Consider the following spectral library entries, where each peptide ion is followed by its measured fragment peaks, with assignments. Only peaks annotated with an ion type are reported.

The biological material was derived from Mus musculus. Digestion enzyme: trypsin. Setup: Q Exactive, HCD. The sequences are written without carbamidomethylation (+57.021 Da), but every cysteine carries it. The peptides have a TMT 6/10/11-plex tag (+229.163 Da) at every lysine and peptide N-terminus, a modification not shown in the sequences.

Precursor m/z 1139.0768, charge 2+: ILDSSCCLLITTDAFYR
120.081|15 F immonium
133.043|4 C(cam) immonium
136.076|15 Y immonium
158.093|6 y1-NH3
175.119|20 y1
230.170|100 cleaved tag
315.260|26 a1
321.156|9 y2-NH3
343.255|31 b1
456.339|11 b2
468.223|3 y3-NH3
550.291|2 y9²⁺
556.288|46 y4
571.366|41 b3
658.396|7 b4
671.316|2 y5
727.420|2 b5-H2O
745.427|5 b5
772.360|2 y6
873.412|6 y7
905.466|2 b6
968.491|2 y8-H2O
986.494|4 y8
1037.495|2 a7
1065.490|2 b7
1066.490|3 b7+i
1099.580|2 y9
1178.569|5 b8
1291.662|4 b9
1292.659|5 b9+i
Reliability: 0.99